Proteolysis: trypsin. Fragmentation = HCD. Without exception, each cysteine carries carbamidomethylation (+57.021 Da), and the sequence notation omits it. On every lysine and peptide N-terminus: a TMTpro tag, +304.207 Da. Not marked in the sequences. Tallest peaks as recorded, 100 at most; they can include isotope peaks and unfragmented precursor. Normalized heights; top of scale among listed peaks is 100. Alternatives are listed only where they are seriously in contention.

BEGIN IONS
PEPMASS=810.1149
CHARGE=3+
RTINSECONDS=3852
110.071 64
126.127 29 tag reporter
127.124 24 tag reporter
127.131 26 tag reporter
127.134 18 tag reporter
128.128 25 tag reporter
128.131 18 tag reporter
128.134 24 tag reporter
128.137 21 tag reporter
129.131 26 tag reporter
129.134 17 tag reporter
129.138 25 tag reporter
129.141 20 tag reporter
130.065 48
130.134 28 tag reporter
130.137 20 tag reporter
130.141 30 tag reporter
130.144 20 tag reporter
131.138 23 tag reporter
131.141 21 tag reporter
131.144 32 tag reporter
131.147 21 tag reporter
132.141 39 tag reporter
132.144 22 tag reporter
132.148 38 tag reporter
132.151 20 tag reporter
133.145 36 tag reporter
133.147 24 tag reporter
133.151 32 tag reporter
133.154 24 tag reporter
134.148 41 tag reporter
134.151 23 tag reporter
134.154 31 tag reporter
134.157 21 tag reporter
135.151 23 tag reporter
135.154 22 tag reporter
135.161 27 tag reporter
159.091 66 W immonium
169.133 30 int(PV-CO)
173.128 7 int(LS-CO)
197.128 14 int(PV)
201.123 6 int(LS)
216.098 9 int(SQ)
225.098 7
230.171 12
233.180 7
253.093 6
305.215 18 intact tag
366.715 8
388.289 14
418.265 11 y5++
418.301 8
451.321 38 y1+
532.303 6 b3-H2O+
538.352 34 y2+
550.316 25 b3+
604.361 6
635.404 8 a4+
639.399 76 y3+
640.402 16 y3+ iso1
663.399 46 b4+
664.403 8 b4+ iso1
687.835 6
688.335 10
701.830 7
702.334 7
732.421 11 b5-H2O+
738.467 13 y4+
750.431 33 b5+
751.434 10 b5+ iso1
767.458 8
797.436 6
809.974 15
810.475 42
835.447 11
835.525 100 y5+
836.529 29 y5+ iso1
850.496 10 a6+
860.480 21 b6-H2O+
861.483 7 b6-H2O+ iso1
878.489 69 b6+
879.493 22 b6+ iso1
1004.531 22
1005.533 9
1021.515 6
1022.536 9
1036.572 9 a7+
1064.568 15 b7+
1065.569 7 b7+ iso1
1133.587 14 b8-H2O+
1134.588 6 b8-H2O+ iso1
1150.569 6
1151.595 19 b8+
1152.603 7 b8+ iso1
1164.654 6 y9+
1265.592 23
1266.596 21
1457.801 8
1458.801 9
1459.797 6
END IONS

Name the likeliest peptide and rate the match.
GSTLSQWSLGNGTPVTSK
Estimated confidence: 99%
Also possible: none found

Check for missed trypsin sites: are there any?
The peptide contains none.

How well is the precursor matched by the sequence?
Theory gives m/z 810.1158; the error is then -1.1 ppm.

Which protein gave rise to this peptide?
Endoplasmic reticulum metallopeptidase 1 (ERMP1, Q7Z2K6), residues 809 to 826.